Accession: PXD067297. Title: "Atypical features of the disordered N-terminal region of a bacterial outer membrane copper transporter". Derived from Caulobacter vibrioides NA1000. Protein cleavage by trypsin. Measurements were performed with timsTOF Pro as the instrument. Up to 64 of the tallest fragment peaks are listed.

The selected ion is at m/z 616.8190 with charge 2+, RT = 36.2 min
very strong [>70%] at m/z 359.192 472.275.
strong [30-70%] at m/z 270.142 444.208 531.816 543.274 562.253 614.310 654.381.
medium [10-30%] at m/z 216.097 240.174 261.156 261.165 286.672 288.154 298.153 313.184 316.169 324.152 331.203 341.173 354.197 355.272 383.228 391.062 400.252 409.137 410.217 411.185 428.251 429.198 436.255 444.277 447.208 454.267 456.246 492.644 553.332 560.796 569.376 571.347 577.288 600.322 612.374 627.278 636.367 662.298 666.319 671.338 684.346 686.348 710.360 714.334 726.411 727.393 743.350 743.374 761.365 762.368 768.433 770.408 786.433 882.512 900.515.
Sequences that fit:
- STVAIVTNIDAE (fair, 80%)
Observed mass: 1231.623 Da
Fragment assignments:
447.208 → y4+
662.298 → y6+ +TN
761.365 → y7+ +V
288.154 → b3+ +STV
359.192 → b4+ +A
472.275 → b5+ +I
571.347 → b6+ +V
786.433 → b8+ +TN
429.198 → y4-H2O+
743.350 → y7-H2O+
270.142 → b3-H2O+
454.267 → b5-H2O+
553.332 → b6-H2O+
654.381 → b7-H2O+
428.251 → internal IVTN
444.208 → internal TNID